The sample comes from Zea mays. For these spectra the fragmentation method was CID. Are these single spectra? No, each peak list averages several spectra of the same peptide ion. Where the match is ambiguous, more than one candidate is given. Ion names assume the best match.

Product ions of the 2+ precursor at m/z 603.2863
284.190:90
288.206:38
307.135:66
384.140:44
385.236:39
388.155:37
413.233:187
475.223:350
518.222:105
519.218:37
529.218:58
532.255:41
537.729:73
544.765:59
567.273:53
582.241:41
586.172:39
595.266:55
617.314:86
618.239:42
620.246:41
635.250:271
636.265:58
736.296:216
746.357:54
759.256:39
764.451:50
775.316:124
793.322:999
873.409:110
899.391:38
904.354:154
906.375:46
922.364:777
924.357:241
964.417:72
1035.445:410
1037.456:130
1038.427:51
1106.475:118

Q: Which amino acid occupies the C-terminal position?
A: K (lysine).

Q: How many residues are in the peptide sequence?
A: Residues: 11.

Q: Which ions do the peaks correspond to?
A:
284.190  b3
307.135  y2
385.236  a4
388.155  y7-H2O++
413.233  b4
475.223  y4
518.222  y9++
635.250  y5
736.296  y6
775.316  y7-H2O
793.322  y7
904.354  y8-H2O
922.364  y8
1035.445  y9
1106.475  y10

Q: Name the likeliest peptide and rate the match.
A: VAIEGTC(cam)PAC(cam)K
Probability correct: 0.99
Alternative assignments: none found